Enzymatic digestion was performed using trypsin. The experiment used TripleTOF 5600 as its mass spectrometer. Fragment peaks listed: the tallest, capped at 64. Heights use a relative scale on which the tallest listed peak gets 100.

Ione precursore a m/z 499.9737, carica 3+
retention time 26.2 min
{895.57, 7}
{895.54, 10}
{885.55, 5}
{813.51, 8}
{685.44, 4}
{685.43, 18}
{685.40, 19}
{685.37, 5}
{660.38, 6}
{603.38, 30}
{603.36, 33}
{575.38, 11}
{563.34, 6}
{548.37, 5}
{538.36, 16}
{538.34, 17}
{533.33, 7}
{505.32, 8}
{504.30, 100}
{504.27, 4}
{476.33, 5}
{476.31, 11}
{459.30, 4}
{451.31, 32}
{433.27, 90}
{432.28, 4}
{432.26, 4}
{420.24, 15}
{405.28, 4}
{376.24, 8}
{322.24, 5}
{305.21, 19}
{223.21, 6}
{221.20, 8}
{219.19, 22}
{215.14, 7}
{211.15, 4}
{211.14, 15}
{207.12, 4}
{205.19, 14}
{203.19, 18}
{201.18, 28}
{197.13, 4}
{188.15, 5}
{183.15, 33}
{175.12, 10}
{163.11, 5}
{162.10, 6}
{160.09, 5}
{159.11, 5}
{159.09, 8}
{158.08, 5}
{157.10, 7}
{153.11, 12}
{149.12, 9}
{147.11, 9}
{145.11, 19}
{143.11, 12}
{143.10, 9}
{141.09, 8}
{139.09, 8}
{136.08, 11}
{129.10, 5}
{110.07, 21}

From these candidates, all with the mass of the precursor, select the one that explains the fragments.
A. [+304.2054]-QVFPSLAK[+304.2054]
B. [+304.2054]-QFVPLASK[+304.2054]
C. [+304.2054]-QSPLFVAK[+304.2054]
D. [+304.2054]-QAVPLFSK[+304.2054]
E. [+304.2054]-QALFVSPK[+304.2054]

(D)
Counting the matched b and y ions gives 3 for A, 4 for B, 3 for C, 9 for D and 5 for E.

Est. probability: 90%
Fragment ions: {"cleaved tag": 305.21, "a1": 405.28, "b1": 433.27, "y1": 451.31, "a2": 476.31, "b2": 504.30, "y7^2": 533.33, "y2": 538.36, "a3": 575.38, "b3": 603.38, "y3": 685.43, "b5": 813.51, "y5": 895.54}